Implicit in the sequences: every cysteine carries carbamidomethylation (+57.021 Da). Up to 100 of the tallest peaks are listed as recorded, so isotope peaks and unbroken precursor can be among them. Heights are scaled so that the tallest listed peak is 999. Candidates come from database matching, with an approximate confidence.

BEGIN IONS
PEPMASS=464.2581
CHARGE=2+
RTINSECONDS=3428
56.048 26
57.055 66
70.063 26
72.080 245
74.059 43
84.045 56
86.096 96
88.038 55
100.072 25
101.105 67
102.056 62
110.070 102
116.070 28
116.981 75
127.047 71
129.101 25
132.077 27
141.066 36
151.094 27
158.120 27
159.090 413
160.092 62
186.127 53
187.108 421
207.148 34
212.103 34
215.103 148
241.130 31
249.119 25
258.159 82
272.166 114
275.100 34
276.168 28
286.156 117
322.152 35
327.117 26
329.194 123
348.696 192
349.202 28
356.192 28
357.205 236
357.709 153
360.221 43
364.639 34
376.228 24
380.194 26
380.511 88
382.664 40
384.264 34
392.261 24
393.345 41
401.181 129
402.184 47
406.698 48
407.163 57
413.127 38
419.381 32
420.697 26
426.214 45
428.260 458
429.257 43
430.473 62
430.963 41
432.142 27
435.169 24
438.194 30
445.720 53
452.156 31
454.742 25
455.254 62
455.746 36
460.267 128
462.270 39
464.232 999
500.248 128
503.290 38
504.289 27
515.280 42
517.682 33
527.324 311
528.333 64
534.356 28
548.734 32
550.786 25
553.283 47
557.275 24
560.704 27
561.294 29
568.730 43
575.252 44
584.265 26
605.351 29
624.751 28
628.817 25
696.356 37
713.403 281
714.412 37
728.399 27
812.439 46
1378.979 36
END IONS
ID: DVWVVGRP
Probability correct: 0.95
Alternatives: nothing close
Mods: none | Molecular formula: C43H66N12O11 | Calculated mass: 926.4974 Da | Precursor mass error: +4.6 ppm | Share of listed intensity explained: 50% | Bonds covered: 6 of 7 | Species: Haloferax mediterranei | Observed mass: 926.502 Da | Termini: one end was not made by the enzyme
Peak labels:
imm P	70.063
imm V	72.080
a1	88.038
y1	116.070
imm W	159.090
imm W+i	160.092
a2	187.108
b2	215.103
int VW-CO	258.159
y2	272.166
int VW	286.156
y3	329.194
y6-NH3(2+)	348.696
y6(2+)	357.205
y6(2+)+i	357.709
b3	401.181
b3+i	402.184
y4	428.260
parent-H2O(2+)	455.254
parent-NH3(2+)	455.746
b4	500.248
y5	527.324
y5+i	528.333
y6	713.403
y6+i	714.412
b7	812.439

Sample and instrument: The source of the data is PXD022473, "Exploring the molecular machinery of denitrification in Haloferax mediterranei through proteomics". The sample was prepared from Haloferax mediterranei ATCC 33500. The sample: strain: R-4 (ATCC 33500); material: membrane fraction (detergent micelles); genotype: wild type; treatment: anaerobic with 50 mM nitrate (denitrifying); time: 6 days anaerobic incubation; medium: 20% salt water with 0.5% yeast extract; extract: Triton X-100 solubilised membrane proteins; method: reversed-phase peptide LC, positive ESI QTOF, Auto MS/MS. Digestion enzyme: trypsin. How were the ions fragmented? By CID.